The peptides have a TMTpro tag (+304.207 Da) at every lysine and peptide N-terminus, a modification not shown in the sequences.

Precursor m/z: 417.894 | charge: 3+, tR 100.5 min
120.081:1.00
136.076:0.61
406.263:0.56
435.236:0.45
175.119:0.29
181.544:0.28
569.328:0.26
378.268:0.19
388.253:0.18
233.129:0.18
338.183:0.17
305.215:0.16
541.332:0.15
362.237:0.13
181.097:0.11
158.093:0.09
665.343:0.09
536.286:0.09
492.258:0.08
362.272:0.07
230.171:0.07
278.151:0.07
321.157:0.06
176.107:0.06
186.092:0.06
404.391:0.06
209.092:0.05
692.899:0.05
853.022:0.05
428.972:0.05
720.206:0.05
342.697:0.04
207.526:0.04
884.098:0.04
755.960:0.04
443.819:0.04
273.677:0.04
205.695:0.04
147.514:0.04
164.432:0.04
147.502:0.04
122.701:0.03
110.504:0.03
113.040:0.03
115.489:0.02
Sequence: TYFTPYR - secure, 99%
Modifications: only the fixed ones
Explained intensity: 66%
Cleavages seen: 6 of 6
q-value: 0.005
Protein match: Ly-6/neurotoxin-like protein 1 (Lynx1, P0DP60)
Position in protein: 51-57
Species: Mus musculus
Precursor neutral mass: 1250.660 Da
Annotation:
175.119 y1
338.183 y2
435.236 y3
536.286 y4
406.263 b1
569.328 b2
158.093 y1-NH3
321.157 y2-NH3
665.343 y5-H2O
378.268 a1
541.332 a2
120.081 F immonium
136.076 Y immonium
305.215 whole tag

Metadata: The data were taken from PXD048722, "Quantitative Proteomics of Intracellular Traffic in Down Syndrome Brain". The material is from Mus musculus. The study asks whether chronic fluoxetine treatment in young adulthood changes the synaptic proteome of the cerebral cortex in the Ts65Dn Down syndrome mouse model compared with euploid littermates. Male trisomic and euploid mice received fluoxetine or water from 28 to 88 days of age (4 per group), and synaptic fractions were compared by multiplexed quantitative proteomics. Recorded for this sample: strain: Ts65Dn x B6C3F1 offspring; material: cerebral cortex synaptic fraction; extract: Triton-insoluble synaptic fraction. Proteolytic enzyme: trypsin. For these measurements the instrument was Orbitrap Fusion.